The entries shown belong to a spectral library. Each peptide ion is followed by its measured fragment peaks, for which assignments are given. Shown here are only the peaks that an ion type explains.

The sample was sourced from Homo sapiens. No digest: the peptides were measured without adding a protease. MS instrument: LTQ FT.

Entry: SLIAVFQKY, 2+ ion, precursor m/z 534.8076
<pre>
120.080  24% [imm F]
136.076  17% [imm Y]
173.128  100% [a(2)]
182.081  7% [y(1)]
201.123  53% [b(2)]
310.176  26% [y(2)]
314.206  19% [b(3)]
357.247  5% [a(4)]
367.233  5% [b(4)-H2O]
375.204  6% [internal VFQ]
385.243  12% [b(4)]
404.228  8% [internal FQK]
421.206  7% [y(3)-NH3]
434.749  6% [y(7)²⁺]
438.236  10% [y(3)]
446.239  6% [internal AVFQ]
484.311  4% [b(5)]
568.281  4% [y(4)-NH3]
585.301  32% [y(4)]
631.377  5% [b(6)]
684.370  31% [y(5)]
755.406  96% [y(6)]
868.491  81% [y(7)]
</pre>
Confidence: 0.99